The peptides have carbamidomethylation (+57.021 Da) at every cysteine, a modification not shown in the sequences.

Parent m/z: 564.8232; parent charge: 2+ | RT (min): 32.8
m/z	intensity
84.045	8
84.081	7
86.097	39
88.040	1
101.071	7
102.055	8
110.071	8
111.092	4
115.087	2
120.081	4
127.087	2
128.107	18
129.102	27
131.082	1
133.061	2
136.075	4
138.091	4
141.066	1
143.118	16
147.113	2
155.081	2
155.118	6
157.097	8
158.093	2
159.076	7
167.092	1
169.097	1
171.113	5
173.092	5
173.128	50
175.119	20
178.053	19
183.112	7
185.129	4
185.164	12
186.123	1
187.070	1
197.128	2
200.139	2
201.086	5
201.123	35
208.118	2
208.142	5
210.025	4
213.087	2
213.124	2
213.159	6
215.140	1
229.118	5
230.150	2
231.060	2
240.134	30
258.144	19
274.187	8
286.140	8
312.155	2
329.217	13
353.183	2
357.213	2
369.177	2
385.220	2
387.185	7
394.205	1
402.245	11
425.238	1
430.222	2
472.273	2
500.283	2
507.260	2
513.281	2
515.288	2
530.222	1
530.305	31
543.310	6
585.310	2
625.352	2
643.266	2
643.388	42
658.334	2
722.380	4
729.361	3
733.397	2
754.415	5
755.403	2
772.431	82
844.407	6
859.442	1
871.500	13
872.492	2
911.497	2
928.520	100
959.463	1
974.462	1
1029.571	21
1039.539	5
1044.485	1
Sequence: VTGVELQQVR
Probability: 0.99
PTMs: none
Precursor error: +1.7 ppm
Share of listed intensity explained: 74%
Cleavages seen: 9 of 9
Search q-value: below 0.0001
Taxon: Amycolatopsis mediterranei
Residues whose order the peaks leave open: none
Fragment annotation:
* 928.520 = y8
* 772.431 = y6
* 173.128 = a2
* 643.388 = y5
* 86.097 = imm(L/I)
* 201.123 = b2
* 530.305 = y4
* 240.134 = b3-H2O
* 129.102 = int. GV-CO
* 1029.571 = y9
* 175.119 = y1
* 258.144 = b3
* 329.217 = a4
* 871.500 = y7
* 402.245 = y3
* 157.097 = int. GV
* 286.140 = int. GVE
* 274.187 = y2
* 102.055 = imm(E)
* 84.045 = imm(E-H2O)
* 159.076 = int. TG
* 387.185 = int. TGVE
* 183.112 = b2-H2O
* 101.071 = imm(Q)
* 754.415 = y6-H2O
* 229.118 = int. VE
* 158.093 = y1-NH3
* 230.150 = a3
* 357.213 = b4
* 911.497 = y8-NH3
* 513.281 = y4-NH3
* 385.220 = y3-NH3
* 755.403 = y6-NH3
* 515.288 = y9++
* 131.082 = int. TG-CO
* 141.066 = int. TG-H2O

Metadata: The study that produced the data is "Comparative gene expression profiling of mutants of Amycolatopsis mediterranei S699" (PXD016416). Origin (species): Amycolatopsis mediterranei S699. Peptides were generated by digestion with trypsin. Source instrument: Q Exactive.